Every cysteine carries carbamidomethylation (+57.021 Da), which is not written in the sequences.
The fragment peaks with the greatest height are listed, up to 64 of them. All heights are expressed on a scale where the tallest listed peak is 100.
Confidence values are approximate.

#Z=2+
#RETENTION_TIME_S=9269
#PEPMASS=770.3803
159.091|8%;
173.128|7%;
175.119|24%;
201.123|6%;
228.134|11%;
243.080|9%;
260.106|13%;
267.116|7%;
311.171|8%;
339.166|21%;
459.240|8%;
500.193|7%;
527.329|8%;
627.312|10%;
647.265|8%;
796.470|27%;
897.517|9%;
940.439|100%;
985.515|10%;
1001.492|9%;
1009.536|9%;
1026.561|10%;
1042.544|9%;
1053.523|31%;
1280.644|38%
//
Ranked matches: {"MQGGLLPSEGEFFK": "90%"}
Elemental formula: C70H106N16O21S
Theoretical neutral mass: 1538.7439 Da
Intensity explained: 54%
Bond coverage: 4 of 13
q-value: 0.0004
Protein: Aspartate carbamoyltransferase catalytic subunit (pyrB, Q59653)
Organism: Pseudomonas aeruginosa
Residues whose order the peaks leave open: M1-Q2, G3-L5, P7-E9, G10-K14
Peak labels: 228.134 [GGL internal], 243.080 [b2-NH3], 260.106 [b2], 627.312 [y5], 647.265 [PSEGEF internal], 940.439 [y8], 1053.523 [y9], 1280.644 [y12]

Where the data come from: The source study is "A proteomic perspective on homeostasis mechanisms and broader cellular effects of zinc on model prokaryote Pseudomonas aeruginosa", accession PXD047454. The origin of the sample is Pseudomonas aeruginosa PAO1. Sample details: material: cells; medium: M9 minimal medium; time: 16 h (mid-log phase). The protease here was trypsin. Spectra were acquired on Q Exactive.